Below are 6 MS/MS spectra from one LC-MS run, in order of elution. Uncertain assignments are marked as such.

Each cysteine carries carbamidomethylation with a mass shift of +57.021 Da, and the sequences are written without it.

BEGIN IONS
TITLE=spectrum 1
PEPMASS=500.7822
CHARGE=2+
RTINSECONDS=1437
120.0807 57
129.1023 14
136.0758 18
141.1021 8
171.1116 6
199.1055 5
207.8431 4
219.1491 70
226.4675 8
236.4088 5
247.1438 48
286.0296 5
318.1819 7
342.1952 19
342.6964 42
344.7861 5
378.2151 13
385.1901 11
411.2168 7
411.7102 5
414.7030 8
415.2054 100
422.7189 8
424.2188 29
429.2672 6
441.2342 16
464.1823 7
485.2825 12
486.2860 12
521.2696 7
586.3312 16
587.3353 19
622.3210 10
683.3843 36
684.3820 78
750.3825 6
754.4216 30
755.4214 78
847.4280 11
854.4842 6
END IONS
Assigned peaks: y5 (485.2825), y6 (586.3312), y7 (683.3843), y7 2+ (342.1952), y8 (754.4216), b2 (247.1438), b3 (318.1819), a2 (219.1491), immonium F (120.0807)
Top hit: FVAPTGPGVR
Assignment confidence: high
Observed mass: 999.550 Da

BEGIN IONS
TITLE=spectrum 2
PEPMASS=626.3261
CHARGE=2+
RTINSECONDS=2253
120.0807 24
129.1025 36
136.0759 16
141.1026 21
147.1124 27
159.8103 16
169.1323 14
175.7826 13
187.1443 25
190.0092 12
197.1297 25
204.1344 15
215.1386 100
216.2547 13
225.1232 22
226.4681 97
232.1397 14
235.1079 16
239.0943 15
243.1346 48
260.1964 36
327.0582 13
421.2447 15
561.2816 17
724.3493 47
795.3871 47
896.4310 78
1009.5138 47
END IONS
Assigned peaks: y1 (147.1124), y2 (260.1964), y5 (561.2816), y6 (724.3493), y7 (795.3871), y8 (896.4310), y9 (1009.5138), b2 (243.1346), y1-H2O (129.1025), b2-H2O (225.1232), a2 (215.1386), int AY (235.1079), immonium Y (136.0759)
Top hit: ELLTAYADDIK
Assignment confidence: very high
Observed mass: 1250.638 Da

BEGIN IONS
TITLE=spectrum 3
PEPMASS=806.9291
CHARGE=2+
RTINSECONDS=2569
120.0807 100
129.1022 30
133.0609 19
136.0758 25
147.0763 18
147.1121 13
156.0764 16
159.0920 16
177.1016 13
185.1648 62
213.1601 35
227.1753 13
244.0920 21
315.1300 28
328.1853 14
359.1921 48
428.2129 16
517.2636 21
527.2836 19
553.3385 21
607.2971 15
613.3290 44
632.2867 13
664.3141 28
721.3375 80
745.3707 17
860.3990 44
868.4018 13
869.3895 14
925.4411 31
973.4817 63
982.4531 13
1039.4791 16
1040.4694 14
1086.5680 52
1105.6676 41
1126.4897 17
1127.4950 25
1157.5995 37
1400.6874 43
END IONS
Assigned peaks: y1 (147.1121), y3 (359.1921), y5 (517.2636), y6 (632.2867), y7 (745.3707), y8 (860.3990), y9 (973.4817), y10 (1086.5680), y11 (1157.5995), y13 (1400.6874), b2 (213.1601), b3 (328.1853), b5 (527.2836), y1-H2O (129.1022), a2 (185.1648), int LL (227.1753), int DQ (244.0920), int DQA (315.1300), int DQAL (428.2129)
Top hit: LVDQALLDLDGTPDK
Assignment confidence: very high
Observed mass: 1611.844 Da

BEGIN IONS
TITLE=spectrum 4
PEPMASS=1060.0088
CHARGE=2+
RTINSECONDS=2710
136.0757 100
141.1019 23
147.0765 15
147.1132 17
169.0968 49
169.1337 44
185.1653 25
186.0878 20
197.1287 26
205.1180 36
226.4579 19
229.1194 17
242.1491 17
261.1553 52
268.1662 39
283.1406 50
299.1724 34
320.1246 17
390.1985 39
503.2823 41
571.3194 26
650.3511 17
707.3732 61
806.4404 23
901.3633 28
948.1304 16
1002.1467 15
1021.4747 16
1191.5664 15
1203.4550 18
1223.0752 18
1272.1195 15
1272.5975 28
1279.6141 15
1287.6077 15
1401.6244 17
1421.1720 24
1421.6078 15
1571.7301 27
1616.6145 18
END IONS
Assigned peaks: y5 (571.3194), y11 (1272.5975), y12 (1401.6244), y14 (1571.7301), b12-H2O (1287.6077)
Top hit: ETFAVAVESNAWQDPAEVR
Assignment confidence: low
Observed mass: 2118.003 Da

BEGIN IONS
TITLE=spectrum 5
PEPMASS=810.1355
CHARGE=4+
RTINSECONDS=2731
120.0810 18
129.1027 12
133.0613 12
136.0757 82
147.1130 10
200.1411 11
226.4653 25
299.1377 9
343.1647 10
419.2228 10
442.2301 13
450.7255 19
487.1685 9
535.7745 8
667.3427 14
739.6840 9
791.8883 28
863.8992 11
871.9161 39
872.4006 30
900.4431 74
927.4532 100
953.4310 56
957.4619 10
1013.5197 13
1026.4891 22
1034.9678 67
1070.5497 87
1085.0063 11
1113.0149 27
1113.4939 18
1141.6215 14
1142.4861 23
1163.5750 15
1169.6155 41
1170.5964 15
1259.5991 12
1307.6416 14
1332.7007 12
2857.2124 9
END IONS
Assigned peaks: y1 (147.1130), y5 (419.2228), y7 (667.3427), y9 (927.4532), y11 (1163.5750), y13 (1307.6416), y15 2+ (791.8883), y16 2+ (871.9161), y17 2+ (953.4310), y18 2+ (1034.9678), y20 2+ (1113.0149), b8 (900.4431), b8 2+ (450.7255), b9 (1013.5197), b10 (1070.5497), b10 2+ (535.7745), b11 (1169.6155), b12 (1332.7007), y1-H2O (129.1027), a11 (1141.6215), int YYC (487.1685), immonium F (120.0810), immonium Y (136.0757)
Top hit: ISRVEAEDLGVYYCFQGSHVPYTFGGGTK
Assignment confidence: high
Observed mass: 3236.513 Da

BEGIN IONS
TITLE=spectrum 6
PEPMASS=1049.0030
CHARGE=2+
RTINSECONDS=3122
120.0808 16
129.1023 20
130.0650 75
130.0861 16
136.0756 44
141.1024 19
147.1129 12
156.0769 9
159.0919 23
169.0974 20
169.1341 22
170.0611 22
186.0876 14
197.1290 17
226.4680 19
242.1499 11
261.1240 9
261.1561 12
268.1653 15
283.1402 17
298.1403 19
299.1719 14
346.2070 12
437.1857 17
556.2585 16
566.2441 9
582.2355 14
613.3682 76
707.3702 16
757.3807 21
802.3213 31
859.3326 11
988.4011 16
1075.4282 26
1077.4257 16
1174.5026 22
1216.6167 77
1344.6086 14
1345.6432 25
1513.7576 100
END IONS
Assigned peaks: y5 (613.3682), y10 (1216.6167), y13 (1513.7576), y13 2+ (757.3807), b4 (437.1857), b5-H2O (566.2441), int PAE (298.1403), immonium F (120.0808), immonium Y (136.0756)
Top hit: MTFGFPAEPYEVDPEIVR
Assignment confidence: high
Observed mass: 2095.991 Da

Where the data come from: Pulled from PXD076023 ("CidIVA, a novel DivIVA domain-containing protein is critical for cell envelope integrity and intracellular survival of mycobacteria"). Peptides were generated by digestion with trypsin. The fragmentation method was HCD, and the measurements were made on orbitrap.